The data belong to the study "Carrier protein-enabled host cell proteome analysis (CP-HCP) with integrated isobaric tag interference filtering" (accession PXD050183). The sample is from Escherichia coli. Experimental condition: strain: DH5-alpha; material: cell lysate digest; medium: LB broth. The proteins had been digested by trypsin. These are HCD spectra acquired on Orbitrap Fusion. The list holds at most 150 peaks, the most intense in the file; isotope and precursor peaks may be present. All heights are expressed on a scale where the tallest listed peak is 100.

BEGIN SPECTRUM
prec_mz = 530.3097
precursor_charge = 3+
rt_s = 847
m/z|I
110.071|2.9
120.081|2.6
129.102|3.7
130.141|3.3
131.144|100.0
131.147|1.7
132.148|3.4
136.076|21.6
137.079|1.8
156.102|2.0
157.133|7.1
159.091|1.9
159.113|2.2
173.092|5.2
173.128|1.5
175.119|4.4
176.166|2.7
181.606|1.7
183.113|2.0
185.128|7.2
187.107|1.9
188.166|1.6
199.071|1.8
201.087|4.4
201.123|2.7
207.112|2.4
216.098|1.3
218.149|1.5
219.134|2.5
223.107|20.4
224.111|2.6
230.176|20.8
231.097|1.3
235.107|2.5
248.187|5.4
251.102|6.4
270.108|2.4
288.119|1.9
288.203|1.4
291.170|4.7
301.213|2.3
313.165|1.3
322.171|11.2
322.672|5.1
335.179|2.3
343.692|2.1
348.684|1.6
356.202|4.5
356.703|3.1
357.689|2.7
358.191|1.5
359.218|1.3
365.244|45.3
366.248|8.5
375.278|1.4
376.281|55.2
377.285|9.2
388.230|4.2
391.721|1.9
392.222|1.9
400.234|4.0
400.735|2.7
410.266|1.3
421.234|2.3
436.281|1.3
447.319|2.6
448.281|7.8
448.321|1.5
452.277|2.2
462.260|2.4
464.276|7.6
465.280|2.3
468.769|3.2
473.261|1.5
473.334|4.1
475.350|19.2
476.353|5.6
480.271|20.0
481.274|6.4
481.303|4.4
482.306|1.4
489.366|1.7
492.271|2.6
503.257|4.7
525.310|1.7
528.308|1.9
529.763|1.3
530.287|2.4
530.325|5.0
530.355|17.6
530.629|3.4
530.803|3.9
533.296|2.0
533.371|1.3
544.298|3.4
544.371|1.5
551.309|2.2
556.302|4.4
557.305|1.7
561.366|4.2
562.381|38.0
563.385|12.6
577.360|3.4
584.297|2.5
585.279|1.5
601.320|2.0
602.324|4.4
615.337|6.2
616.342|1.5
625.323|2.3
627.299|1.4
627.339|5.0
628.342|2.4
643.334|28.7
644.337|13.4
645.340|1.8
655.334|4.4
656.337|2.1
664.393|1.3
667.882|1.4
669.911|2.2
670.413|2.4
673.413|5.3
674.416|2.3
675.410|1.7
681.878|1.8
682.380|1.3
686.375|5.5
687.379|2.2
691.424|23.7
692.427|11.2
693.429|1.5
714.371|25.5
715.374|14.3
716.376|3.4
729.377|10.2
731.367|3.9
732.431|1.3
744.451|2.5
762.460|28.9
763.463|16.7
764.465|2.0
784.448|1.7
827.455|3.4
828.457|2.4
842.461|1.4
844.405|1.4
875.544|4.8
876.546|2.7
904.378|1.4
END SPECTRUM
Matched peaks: reporter (131.144), y1 (376.281), y3 (562.381), y5 (762.460), b3 (643.334), b4 (714.371), y4 (691.424), Imm-Y (136.076), b2 (480.271), y2 (475.350), y5 M+1 (763.463), b4 M+1 (715.374), b3 M+1 (644.337), y3 M+1 (563.385), y4 M+1 (692.427), y1 M+1 (377.285), int. AL (185.128), int. AL-CO (157.133), b2 M+1 (481.274), a3 (615.337), y2 M+1 (476.353), a4 (686.375), y4-H2O (673.413), int. AE-CO (173.092), y6 (875.544), int. AE (201.087), b4 M+2 (716.376), reporter M+1 (132.148), b5 (827.455), reporter (130.141), y6 M+1 (876.546), int. YA (235.107), y5-H2O (744.451), b5 M+1 (828.457), int. AES-H2O (270.108), b2-H2O (462.260), int. YA-CO (207.112), y4-H2O M+1 (674.416), b3-H2O (625.323), a4 M+1 (687.379), int. SV-CO (159.113), a2 (452.277), y5 M+2 (764.465), int. AES (288.119), int. SV (187.107), Imm-Y M+1 (137.079), b3 M+2 (645.340), reporter (131.147), y4 M+2 (693.429), y3-H2O (544.371), a3 M+1 (616.342)
Shortlist:
1. [TMT6plex]-SYYALAESVK[TMT6plex] (confidence 99%)
Error: +10.0 ppm; Share of listed intensity explained: 59%; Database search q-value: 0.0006; Protein: Tryptophanase (tnaA, Q8XB34); Position in protein: 79-88